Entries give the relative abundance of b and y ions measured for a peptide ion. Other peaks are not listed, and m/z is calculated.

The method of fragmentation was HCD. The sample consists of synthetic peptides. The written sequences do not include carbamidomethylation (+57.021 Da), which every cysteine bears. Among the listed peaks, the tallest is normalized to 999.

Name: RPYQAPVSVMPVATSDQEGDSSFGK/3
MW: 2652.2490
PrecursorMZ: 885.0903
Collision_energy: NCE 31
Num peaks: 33
147.113 70 y1
204.134 190 y2
254.161 50 b2
308.664 30 b5^2+
351.203 240 y3
357.190 140 b6^2+
406.724 60 b7^2+
438.235 140 y4
450.240 160 b8^2+
499.775 120 b9^2+
525.267 250 y5
545.283 50 b4
565.295 90 b10^2+
613.821 70 b11^2+
616.320 410 b5
640.294 50 y6
697.315 300 y7
762.844 130 y15^2+
812.441 160 b7
826.358 180 y8
828.365 90 y16^2+
899.473 340 b8
954.416 120 y9
998.542 789 b9
1069.443 210 y10
1129.582 999 b10
1156.475 240 y11
1257.523 300 y12
1325.703 100 b12
1328.560 300 y13
1396.741 50 b13
1427.629 70 y14
1524.681 360 y15

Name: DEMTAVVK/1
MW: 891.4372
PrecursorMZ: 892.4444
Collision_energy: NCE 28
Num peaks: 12
147.113 105 y1
245.077 232 b2
246.181 314 y2
345.250 430 y3
376.117 221 b3
416.287 302 y4
477.165 325 b4
517.334 163 y5
548.202 999 b5
647.271 883 b6
648.375 163 y6
777.417 163 y7

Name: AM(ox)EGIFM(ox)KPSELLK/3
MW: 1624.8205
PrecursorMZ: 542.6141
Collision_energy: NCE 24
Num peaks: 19
147.113 40 y1
219.080 200 b2
260.197 10 y2
343.708 20 y6^2+
348.122 60 b3
405.144 10 b4
407.755 10 y7^2+
481.273 30 y8^2+
518.228 30 b5
554.807 150 y9^2+
611.349 30 y10^2+
639.860 320 y11^2+
665.296 10 b6
683.823 10 b12^2+
686.408 140 y6
704.381 999 y12^2+
777.899 90 y13^2+
812.332 10 b7
814.503 20 y7

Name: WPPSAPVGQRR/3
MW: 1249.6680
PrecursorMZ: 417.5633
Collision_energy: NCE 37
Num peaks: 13
175.119 470 y1
284.139 10 b2
356.714 300 y6^2+
392.233 180 y7^2+
435.749 320 y8^2+
484.275 999 y9^2+
516.300 50 y4
532.802 110 y10^2+
615.369 30 y5
712.421 110 y6
783.458 30 y7
870.490 70 y8
967.543 40 y9

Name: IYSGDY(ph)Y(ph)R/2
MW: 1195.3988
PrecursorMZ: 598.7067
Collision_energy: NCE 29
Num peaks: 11
175.119 60 y1
277.155 160 b2
364.187 20 b3
417.117 80 y5^2+
460.633 160 y6^2+
542.165 110 y7^2+
661.178 110 y3
776.205 70 y4
833.227 250 y5
920.259 999 y6
1083.322 160 y7